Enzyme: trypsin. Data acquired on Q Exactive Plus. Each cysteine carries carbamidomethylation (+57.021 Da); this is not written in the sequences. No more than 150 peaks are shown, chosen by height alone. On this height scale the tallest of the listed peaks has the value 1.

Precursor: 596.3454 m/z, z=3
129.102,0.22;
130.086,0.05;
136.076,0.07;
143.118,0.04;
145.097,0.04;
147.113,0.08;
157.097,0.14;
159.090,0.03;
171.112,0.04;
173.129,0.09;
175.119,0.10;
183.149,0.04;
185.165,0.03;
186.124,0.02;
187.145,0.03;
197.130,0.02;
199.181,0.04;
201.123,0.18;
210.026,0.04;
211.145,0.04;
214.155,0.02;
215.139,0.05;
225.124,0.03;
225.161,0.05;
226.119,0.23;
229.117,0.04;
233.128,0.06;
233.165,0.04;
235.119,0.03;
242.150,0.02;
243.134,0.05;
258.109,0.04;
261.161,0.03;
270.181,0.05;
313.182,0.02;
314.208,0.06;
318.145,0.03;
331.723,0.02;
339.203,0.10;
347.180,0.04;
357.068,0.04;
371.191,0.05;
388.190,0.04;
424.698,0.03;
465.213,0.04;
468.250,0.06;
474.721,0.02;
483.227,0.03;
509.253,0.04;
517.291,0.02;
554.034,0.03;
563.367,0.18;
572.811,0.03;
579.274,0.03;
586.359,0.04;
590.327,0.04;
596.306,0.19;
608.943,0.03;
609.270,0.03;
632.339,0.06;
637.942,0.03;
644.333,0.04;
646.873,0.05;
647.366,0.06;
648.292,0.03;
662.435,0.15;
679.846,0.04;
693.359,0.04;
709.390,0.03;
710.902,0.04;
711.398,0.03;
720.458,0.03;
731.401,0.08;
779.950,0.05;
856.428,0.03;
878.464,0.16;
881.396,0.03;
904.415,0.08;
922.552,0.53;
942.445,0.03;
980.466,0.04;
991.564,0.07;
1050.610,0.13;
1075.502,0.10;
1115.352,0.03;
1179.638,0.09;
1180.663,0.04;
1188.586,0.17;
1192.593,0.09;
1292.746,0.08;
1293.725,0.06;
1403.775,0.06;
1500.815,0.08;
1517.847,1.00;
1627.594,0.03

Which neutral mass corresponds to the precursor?
1786.014 Da, the result of (m/z minus 1.00728) times 3.

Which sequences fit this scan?
1. GVLPQLEQPYVFIKR (99%)

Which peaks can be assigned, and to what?
a2 129.102; Imm-Y 136.076; b2 157.097; y1 175.119; internal-LP-CO 183.149; internal-LP 211.145; internal-QL-CO 214.155; internal-LE-CO 215.139; internal-LE-H2O 225.124; internal-PQ 226.119; internal-FI-CO 233.165; internal-QL 242.150; internal-LE 243.134; internal-EQ 258.109; internal-FI 261.161; b3 270.181; y5++ 331.723; internal-LPQ 339.203; internal-QLE 371.191; y8-NH3++ 517.291; y4 563.367; y9++ 590.327; internal-PQLEQ 596.306; y10++ 646.873; y5 662.435; internal-PQLEQP 693.359; y11++ 710.902; y11++ 13C 711.398; y7 922.552; y8 1050.610; y10 1292.746; y11-NH3 1403.775; y12-NH3 1500.815; y12 1517.847

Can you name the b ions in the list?
b2 and b3.